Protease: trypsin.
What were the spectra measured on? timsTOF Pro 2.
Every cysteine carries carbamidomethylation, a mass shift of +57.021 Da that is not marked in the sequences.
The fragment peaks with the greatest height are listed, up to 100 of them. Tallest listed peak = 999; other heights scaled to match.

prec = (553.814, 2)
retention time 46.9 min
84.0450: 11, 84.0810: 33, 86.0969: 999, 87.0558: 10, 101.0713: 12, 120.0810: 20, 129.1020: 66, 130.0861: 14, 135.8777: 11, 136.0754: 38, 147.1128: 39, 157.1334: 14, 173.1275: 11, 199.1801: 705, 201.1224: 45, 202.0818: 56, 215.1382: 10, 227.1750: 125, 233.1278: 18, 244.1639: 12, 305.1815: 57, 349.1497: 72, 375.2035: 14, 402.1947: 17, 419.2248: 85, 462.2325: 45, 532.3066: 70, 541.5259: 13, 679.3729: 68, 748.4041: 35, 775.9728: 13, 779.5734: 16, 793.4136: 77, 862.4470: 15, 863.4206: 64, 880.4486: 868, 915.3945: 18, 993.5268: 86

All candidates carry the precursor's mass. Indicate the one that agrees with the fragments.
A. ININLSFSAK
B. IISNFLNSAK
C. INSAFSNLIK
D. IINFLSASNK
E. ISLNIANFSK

B fits best. In terms of matched b and y ions, the counts are 3 for A, 9 for B, 2 for C, 5 for D and 5 for E.

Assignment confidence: 99%
Fragment annotation:
- 147.11: y1
- 305.18: y3
- 419.22: y4
- 532.31: y5
- 679.37: y6
- 793.41: y7
- 880.45: y8
- 993.53: y9
- 227.18: b2
- 129.10: y1-18
- 130.09: y1-17
- 201.12: y2-17
- 402.19: y4-17
- 862.45: y8-18
- 863.42: y8-17
- 199.18: a2
- 202.08: internal SN
- 349.15: internal SNF
- 375.20: internal NFL
- 462.23: internal ISNF
- 84.08: imm(K-17)
- 86.10: imm(L/I)
- 87.06: imm(N)
- 120.08: imm(F)